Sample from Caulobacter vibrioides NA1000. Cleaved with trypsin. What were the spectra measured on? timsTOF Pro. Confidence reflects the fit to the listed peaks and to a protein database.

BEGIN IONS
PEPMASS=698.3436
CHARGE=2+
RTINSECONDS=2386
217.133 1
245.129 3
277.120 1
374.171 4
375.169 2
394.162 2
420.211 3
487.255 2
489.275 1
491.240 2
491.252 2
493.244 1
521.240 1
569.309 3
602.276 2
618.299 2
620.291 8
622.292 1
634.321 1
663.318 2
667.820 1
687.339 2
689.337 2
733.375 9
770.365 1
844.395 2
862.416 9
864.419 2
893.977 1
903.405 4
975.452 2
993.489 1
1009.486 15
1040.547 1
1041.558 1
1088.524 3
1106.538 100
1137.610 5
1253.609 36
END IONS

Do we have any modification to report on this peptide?
No, nothing to report.

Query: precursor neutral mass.
Applying (m/z − 1.00728) × 2 yields 1394.673 Da.

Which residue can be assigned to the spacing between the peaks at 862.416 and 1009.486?
The step is 147.070; phenylalanine (F) has residue mass 147.068 and matches it.

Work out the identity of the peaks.
1106.538 y10, 1253.609 y11, 1009.486 y9, 733.375 y7, 862.416 y8, 620.291 y6, 374.171 internal PFE, 1088.524 y10-H2O, 420.211 y4, 245.129 internal FP, 602.276 y6-H2O, 487.255 internal PFEI, 491.252 y5, 618.299 y11-H2O++, 689.337 p-H2O++, 663.318 b6, 687.339 internal PFEIEA, 521.240 internal FPFE, 217.133 internal FP-CO, 277.120 internal FE

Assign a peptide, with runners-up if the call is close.
AAFPFEIEATDGK, probability 99%

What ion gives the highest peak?
The ion observed at m/z 1106.538 is y10. It represents the last 10 residues (PFEIEATDGK), charge 1+.

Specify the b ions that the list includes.
b6.

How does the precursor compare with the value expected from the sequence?
Theory gives m/z 698.3432; the error is then +0.6 ppm.

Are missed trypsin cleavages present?
No, none.